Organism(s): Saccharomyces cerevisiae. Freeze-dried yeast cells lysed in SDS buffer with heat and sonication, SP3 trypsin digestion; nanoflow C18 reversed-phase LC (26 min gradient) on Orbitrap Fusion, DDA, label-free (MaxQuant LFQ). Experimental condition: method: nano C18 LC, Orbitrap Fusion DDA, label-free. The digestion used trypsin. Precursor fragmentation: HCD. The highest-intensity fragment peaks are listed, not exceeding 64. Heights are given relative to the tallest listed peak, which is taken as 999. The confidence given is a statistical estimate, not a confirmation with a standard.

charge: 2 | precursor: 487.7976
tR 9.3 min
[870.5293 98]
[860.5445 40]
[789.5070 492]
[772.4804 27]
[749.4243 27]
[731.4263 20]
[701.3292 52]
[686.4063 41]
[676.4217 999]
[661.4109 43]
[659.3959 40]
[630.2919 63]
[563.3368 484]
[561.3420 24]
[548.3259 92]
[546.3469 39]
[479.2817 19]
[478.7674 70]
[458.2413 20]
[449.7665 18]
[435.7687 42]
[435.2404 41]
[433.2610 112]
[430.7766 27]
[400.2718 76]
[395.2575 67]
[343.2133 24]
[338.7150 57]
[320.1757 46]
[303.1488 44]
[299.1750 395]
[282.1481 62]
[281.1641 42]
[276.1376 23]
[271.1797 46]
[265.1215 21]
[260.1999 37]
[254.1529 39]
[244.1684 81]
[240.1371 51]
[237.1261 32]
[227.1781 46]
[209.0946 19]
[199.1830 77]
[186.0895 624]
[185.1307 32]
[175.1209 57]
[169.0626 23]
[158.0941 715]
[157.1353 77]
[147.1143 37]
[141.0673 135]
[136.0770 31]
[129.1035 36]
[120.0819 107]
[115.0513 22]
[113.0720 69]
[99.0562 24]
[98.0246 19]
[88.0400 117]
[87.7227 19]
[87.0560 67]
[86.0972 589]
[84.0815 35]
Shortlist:
#1 NAILYRPK (0.99)
Mods: none; Precursor error: +10.0 ppm; Measured neutral mass: 973.581 Da; Order not fixed by the main ion series: none
Ion assignments: 676.4217 y5 | 158.0941 a2 | 186.0895 b2 | 86.0972 immonium L/I | 789.5070 y6 | 563.3368 y4 | 299.1750 b3 | 433.2610 internal LYR | 244.1684 y2 | 157.1353 internal AI-CO | 199.1830 internal IL-CO | 400.2718 y3 | 395.2575 y6++ | 87.0560 a1 | 282.1481 b3-NH3 | 338.7150 y5++ | 271.1797 a3 | 227.1781 internal IL | 320.1757 internal YR | 281.1641 b3-H2O | 659.3959 y5-NH3 | 860.5445 y7 | 546.3469 internal ILYR | 147.1143 y1 | 129.1035 y1-H2O | 84.0815 immonium K-NH3 | 185.1307 internal AI | 136.0770 immonium Y | 772.4804 y6-NH3 | 430.7766 y7++ | 169.0626 b2-NH3 | 731.4263 b6 | 479.2817 prec-NH3++